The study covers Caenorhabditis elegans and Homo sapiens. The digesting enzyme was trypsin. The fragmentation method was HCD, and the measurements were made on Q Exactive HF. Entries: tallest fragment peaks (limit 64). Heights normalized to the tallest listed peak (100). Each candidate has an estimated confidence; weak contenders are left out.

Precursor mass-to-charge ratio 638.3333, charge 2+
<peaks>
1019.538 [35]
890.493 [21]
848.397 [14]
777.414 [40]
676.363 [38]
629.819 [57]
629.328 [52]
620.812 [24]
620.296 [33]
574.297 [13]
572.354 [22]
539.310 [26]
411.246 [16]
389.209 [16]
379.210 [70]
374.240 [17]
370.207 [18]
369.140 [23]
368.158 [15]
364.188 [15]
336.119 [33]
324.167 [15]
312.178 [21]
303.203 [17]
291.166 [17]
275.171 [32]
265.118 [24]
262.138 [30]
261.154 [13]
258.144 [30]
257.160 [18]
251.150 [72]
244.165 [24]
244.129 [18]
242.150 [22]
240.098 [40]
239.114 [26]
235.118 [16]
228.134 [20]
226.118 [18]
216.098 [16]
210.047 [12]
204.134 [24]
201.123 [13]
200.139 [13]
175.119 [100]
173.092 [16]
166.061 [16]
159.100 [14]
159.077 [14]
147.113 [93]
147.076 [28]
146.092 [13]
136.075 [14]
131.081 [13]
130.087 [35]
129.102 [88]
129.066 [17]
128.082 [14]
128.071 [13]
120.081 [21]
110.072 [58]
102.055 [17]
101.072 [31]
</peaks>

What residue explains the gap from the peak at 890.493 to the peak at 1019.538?
Gap of 129.045 observed, consistent with residue mass 129.043 for glutamate (E).

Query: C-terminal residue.
R (arginine).

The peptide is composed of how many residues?
10 amino acid residues.

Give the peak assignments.
y1 175.12; y2 312.18; y3 411.25; y5 676.36; y6 777.41; y6 2+ 389.21; y7 890.49; y8 1019.54; y9 2+ 574.30; b2-H2O 239.11; b2-NH3 240.10; b3-H2O 368.16; b3-NH3 369.14; b7-NH3 848.40; a1 101.07; p-H2O 2+ 629.33; p-NH3 2+ 629.82; imm. E 102.06; imm. H 110.07

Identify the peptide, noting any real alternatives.
QQELTHQVHR
How sure: 0.99
Could also be: none

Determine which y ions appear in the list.
y1, y2, y3, y5, y6, y7, y8 and y9.

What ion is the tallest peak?
m/z 175.119 is y1: the last residue (R), charge 1+.

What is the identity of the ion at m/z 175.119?
m/z 175.119 represents y1, namely the last residue (R), charge 1+.

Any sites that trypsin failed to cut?
None were missed.